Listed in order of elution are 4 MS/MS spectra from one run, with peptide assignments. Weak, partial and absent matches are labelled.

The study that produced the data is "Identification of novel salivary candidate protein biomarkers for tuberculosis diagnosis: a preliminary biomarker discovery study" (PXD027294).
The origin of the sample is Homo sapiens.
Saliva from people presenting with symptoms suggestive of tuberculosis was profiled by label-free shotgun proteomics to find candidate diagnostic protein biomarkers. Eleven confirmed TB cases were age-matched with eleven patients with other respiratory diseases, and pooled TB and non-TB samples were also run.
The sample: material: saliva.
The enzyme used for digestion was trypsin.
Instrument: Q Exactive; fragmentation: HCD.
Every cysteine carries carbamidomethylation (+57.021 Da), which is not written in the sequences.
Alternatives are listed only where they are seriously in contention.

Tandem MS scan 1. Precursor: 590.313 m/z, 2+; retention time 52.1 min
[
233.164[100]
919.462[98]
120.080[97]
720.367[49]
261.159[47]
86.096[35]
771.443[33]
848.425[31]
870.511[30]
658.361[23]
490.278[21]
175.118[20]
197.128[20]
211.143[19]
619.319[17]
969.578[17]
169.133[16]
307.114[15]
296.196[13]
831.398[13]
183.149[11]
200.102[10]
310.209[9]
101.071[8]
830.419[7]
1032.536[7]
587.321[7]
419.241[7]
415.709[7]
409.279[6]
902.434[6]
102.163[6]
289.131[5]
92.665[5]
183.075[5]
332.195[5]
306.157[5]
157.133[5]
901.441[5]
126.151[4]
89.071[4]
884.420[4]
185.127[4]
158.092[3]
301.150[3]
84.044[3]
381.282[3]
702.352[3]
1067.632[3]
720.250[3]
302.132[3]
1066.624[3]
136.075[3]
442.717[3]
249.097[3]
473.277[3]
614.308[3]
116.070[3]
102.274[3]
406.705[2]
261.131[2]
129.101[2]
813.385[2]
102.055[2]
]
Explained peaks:
175.12 y1 +R
720.37 y5
848.43 y7 +GA
919.46 y8 +A
1032.54 y9 +L
261.16 b2 +FL
332.20 b3 +A
158.09 y1-17
702.35 y5-18
830.42 y7-18
831.40 y7-17
415.71 y7-18^2
901.44 y8-18
902.43 y8-17
233.16 a2
157.13 int. LA-28
185.13 int. LA
200.10 int. AGA
86.10 Imm-L/I
120.08 Imm-F
Potential peptides:
- FLAGARDHHR (35%)
Likely also present: LPVVLANGQIR (2+), giving b2 211.14, b3 310.21, b4 409.28, y4 473.28, y5 587.32, y6 658.36, y7 771.44, y8 870.51, y9 969.58

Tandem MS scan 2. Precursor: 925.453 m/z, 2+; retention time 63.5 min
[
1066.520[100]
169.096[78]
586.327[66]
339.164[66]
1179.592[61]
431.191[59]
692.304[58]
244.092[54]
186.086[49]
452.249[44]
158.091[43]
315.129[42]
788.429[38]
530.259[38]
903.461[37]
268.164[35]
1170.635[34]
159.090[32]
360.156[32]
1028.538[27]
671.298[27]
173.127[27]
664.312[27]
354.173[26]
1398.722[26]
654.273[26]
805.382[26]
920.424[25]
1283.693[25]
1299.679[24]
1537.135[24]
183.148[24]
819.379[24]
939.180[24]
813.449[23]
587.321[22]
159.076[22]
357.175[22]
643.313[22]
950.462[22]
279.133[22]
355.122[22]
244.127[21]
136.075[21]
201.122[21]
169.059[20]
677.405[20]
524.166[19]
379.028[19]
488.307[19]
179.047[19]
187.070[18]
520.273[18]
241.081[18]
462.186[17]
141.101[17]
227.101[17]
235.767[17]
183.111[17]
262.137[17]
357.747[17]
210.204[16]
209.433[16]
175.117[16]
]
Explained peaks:
262.14 y2 +DK
488.31 y4 +LI
788.43 y6 +YH
903.46 y7 +D
1066.52 y8 +Y
1179.59 y9 +I
186.09 b2 +NA
315.13 b3 +E
671.30 b6 +ENL
244.13 y2-18
169.06 b2-17
654.27 b6-17
158.09 a2
339.16 int. ENL-18
357.18 int. ENL
136.08 Imm-Y
Potential peptides:
- NAEENLIYDYHLIDK (99%)
Modifications: none | Cleavages seen: 8 of 14

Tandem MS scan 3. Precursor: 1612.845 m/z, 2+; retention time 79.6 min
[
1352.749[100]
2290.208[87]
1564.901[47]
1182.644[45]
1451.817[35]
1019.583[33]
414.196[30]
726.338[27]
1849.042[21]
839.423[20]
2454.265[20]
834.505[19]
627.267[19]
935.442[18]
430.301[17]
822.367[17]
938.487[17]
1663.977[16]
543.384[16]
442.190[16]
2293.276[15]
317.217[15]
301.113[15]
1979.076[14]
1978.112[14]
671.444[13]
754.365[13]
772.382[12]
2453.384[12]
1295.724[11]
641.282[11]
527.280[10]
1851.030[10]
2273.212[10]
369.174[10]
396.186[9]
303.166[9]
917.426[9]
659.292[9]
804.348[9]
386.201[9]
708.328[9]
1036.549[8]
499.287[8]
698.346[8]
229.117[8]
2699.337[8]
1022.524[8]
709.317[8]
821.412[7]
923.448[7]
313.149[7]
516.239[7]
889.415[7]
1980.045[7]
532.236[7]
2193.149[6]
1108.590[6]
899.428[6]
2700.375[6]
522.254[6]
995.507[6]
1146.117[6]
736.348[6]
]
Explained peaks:
317.22 y3 +GIK
430.30 y4 +L
543.38 y5 +L
671.44 y6 +Q
834.51 y7 +Y
1019.58 y9 +GQ
1182.64 y10 +Y
1295.72 y11 +I
1352.75 y12 +G
1451.82 y13 +V
1564.90 y14 +L
1663.98 y15 +V
1849.04 y17 +GQ
229.12 b2 +LD
414.20 b4 +GQ
527.28 b5 +I
772.38 b8 +SSA
935.44 b9 +Y
2273.21 y21-17
396.19 b4-18
754.37 b8-18
917.43 b9-18
386.20 a4
499.29 a5
301.11 int. DGQ
313.15 int. PSQ
442.19 int. PSQE
627.27 int. PSQEGQ
Potential peptides:
- LDGQISSAYPSQEGQVLVGIYGQYQLLGIK (99%)
Modifications: none | Cleavages seen: 18 of 29

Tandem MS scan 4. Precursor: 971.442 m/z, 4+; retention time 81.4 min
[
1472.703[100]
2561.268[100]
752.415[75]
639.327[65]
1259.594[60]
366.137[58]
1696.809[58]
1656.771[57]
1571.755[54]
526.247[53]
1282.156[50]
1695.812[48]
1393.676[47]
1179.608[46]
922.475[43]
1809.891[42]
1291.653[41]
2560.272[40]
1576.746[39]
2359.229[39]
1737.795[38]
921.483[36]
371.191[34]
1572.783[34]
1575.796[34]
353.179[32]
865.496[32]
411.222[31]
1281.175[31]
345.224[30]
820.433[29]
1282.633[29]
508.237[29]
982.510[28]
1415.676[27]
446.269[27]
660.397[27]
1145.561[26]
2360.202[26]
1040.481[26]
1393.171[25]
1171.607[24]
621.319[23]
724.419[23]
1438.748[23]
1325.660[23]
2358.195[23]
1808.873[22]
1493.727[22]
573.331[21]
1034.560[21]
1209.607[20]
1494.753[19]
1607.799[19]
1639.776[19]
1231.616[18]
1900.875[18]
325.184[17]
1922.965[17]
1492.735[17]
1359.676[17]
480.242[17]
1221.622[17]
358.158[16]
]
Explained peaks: no assignments
Potential peptides: none found